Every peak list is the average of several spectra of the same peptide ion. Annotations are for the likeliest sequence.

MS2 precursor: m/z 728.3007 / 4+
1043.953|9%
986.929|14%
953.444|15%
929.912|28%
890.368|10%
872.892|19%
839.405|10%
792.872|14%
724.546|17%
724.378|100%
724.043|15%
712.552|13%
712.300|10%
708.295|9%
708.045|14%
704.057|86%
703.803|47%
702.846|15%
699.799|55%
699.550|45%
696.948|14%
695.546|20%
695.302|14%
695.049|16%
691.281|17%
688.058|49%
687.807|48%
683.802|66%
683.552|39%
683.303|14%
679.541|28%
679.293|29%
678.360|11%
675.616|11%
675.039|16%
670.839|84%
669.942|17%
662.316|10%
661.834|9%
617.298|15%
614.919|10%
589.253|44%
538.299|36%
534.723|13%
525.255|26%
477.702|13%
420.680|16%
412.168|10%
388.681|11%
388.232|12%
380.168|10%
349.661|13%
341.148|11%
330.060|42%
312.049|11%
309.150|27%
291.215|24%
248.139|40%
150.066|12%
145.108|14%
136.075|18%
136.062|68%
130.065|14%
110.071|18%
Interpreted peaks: y4 538.299, y5 724.378, y6 839.405, y7 953.444, y9++ 670.839, y11++ 792.872, y12++ 872.892, y13++ 929.912, y14++ 986.929, y15++ 1043.953, b12+++ 614.919, y9-H2O++ 661.834, y9-NH3++ 662.316, b4-H3PO4 589.253, b6-H3PO4++ 420.680, b7-H3PO4++ 477.702, precursor-H3PO4++++ 703.803, precursor-CH4SO++++ 712.300, precursor-NH3++++ 724.043, int(DK[iTRAQ4plex]DN) 617.298, imm H 110.071, imm Y 136.075, tag ion 145.108, precursor-H3PO4++++ isotope 704.057, precursor-CH4SO++++ isotope 712.552
ID: [iTRAQ4plex]-M[Oxidation]NS[Phospho]NHNNNC[Carbamidomethyl]EDK[iTRAQ4plex]DNDWSYLR
Chance of being right: 99%
Theoretical neutral mass: 2909.1738 Da
Backbone bonds with an ion: 11 of 19
Order taken from the database: M1-H5, E10-D11, S17-R20

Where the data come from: The sample analysed here came from Plasmodium falciparum. Fragmented using HCD.